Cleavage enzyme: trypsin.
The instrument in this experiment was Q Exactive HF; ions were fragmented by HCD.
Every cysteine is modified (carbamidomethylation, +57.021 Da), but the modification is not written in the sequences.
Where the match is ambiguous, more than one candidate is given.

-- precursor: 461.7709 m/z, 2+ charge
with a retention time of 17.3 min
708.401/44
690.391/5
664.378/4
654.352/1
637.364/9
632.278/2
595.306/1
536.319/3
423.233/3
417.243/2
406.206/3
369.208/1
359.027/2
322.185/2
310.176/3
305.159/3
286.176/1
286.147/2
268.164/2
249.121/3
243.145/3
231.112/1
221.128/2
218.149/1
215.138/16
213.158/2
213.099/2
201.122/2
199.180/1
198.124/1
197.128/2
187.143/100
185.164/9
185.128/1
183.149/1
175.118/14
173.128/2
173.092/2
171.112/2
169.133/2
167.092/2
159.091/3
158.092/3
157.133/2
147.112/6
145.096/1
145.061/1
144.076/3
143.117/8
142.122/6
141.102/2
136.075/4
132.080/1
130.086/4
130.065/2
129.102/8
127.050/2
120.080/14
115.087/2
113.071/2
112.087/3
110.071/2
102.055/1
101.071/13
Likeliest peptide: TIATLTFR (99%)
Modifications: none
Monoisotopic mass: 921.5284 Da
Cleavages seen: 6 of 7
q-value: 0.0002
Neutral mass: 921.527 Da
Order not shown by the fragments: T1-I2
Assigned peaks:
175.118 y1 +R
322.185 y2 +F
423.233 y3 +T
536.319 y4 +L
637.364 y5 +T
708.401 y6 +A
215.138 b2 +TI
286.176 b3 +A
158.092 y1-NH3
305.159 y2-NH3
406.206 y3-NH3
690.391 y6-H2O
197.128 b2-H2O
268.164 b3-H2O
369.208 b4-H2O
187.143 a2
145.096 AT-CO internal
157.133 IA-CO internal
173.092 AT internal
185.128 IA internal
221.128 TF-CO internal
231.112 TF-H2O internal
249.121 TF internal
112.087 immonium R-NH3
120.080 immonium F